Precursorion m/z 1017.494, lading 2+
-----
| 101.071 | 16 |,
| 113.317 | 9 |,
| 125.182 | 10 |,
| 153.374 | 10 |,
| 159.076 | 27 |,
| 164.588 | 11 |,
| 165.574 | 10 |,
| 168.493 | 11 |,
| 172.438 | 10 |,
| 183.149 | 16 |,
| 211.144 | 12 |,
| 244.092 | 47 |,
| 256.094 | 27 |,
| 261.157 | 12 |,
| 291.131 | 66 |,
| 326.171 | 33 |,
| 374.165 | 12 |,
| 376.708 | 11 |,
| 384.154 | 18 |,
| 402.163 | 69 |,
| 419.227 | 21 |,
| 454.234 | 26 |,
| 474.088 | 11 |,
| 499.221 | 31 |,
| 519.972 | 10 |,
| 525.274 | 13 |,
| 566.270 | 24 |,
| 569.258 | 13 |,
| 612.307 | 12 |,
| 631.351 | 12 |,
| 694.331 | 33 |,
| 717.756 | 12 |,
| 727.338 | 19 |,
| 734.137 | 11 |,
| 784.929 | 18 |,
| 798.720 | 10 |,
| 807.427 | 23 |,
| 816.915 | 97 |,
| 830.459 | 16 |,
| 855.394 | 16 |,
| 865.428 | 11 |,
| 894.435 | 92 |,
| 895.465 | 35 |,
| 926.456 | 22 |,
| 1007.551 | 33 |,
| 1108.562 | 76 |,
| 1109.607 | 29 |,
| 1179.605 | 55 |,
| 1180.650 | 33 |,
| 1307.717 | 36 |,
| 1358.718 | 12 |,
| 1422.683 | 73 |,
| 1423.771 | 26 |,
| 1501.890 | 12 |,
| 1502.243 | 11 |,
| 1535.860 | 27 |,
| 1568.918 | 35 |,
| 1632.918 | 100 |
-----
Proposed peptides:
  GTDQPLDQATISLQM(ox)GTNK	0.99
PTMs: oxidation on M15; Elemental formula: C83H140N24O33S; Protein: Calponin-1 (CNN1, P51911); Organism: Homo sapiens; Stretches of unproven order: G1-T2, D3-Q4, T10-I11, S12-L13, G16-T17, N18-K19
Labelled peaks:
101.071  Imm-Q
159.076  b2
183.149  int. PL-CO
211.144  int. PL
244.092  int. DQ
256.094  b3-H2O
261.157  y2
326.171  int. PLD
384.154  b4-H2O
402.163  b4
419.227  y4
454.234  int. DQPL
499.221  b5
566.270  y5
612.307  b6
694.331  y6
727.338  b7
816.915  y15(2+)
855.394  b8
894.435  y8
1108.562  y10
1179.605  y11
1422.683  y13

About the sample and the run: The origin of the sample is Homo sapiens. Frag. method: HCD.